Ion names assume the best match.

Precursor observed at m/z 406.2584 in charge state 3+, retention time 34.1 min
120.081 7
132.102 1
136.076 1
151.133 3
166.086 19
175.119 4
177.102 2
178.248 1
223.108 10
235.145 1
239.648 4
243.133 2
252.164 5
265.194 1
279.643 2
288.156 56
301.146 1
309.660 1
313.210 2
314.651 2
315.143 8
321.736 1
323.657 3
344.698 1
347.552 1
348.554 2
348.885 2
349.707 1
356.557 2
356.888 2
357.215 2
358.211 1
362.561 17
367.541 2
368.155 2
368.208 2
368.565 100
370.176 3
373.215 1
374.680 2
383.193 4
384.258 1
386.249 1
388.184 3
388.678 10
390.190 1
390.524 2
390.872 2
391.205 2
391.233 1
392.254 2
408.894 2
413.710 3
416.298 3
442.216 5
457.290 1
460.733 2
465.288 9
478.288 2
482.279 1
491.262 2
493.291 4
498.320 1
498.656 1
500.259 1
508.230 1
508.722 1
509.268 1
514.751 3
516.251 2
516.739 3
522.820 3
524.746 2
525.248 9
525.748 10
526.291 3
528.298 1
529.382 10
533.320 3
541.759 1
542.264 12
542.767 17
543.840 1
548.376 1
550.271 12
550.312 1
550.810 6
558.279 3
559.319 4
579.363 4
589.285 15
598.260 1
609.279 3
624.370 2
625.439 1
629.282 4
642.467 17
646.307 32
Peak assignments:
imm. F	120.081
y1	132.102
y4++	265.194
b4-NH3++	279.643
b4++	288.156
b2	313.210
y5++	321.736
b5++	344.698
y3	416.298
b7++	465.288
y4	529.382
b4-NH3	558.279
y5-NH3	625.439
y5	642.467
Suggested sequence: RRFDLLKRI (secure)
Elemental formula: C55H97N19O12
Monoisotopic mass: 1215.7564 Da
Mass error: -2.5 ppm
Cleavages seen: 6 of 8
Species: Homo sapiens
Order taken from the database: F3-D4
Probably mixed in: GRGGNFGF (2+, m/z 406.20): y1 166.086, y2 223.108, y3 370.176, b5 442.216, b6 589.285, y6 598.260, b7 646.307

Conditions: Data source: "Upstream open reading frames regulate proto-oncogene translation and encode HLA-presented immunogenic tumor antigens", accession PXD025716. Sample origin: Homo sapiens. Sample details: material: CD34-enriched hematopoietic progenitor cells from mobilized blood; clinical group: benign (no hematological malignancy); extract: HLA class I peptides (W6/32 immunoaffinity); method: nano-LC-MS/MS, Orbitrap Fusion Lumos, CID, positive. Keep in mind that nobody digested this sample with a protease before measuring it. Fragmentation used: CID.